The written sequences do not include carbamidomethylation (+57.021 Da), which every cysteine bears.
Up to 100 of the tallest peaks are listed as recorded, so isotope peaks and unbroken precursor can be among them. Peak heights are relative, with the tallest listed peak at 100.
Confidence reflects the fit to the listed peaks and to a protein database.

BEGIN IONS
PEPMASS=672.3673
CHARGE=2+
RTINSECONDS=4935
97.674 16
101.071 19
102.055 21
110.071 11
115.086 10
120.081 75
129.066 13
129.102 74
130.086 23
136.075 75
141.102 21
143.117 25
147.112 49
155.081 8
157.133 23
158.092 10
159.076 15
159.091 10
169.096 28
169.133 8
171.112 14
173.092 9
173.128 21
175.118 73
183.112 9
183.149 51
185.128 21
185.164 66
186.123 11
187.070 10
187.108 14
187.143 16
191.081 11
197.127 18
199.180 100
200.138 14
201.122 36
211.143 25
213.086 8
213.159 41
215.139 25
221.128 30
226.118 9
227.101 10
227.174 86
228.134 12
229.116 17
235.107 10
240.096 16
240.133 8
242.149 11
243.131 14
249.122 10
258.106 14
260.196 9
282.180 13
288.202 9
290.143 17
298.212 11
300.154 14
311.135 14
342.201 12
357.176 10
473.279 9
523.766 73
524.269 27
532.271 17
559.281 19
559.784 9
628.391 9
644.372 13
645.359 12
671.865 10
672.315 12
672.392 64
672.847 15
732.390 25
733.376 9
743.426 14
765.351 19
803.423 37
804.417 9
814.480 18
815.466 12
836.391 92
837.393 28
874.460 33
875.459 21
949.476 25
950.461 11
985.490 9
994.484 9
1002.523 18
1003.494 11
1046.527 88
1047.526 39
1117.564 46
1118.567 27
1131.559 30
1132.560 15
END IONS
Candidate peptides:
1. LIAPIAM[Dioxidation]EQGLR [probable, 90%]
PTMs: dioxidation on M7
Calculated monoisotopic mass: 1342.7279 Da
Mass error: -5.8 ppm
Stretches of unproven order: M7-E8, Q9-G10
What each peak is: 199.180 is a2; 836.391 is y7; 1046.527 is y9; 227.174 is b2; 523.766 is y9++; 175.118 is y1; 1117.564 is y10; 1047.526 is y9 M+1; 837.393 is y7 M+1; 524.269 is y9++ M+1; 1118.567 is y10 M+1; 949.476 is y8; 102.055 is E immonium; 101.071 is Q immonium; 559.281 is y10++; 765.351 is y6; 282.180 is internal-IAP; 298.212 is b3; 158.092 is y1-NH3; 288.202 is y2; 559.784 is y10++ M+1; 473.279 is y4

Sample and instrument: Proteins were subjected to digestion with trypsin. The measurements used Q Exactive Plus as the mass spectrometer and HCD for fragmentation.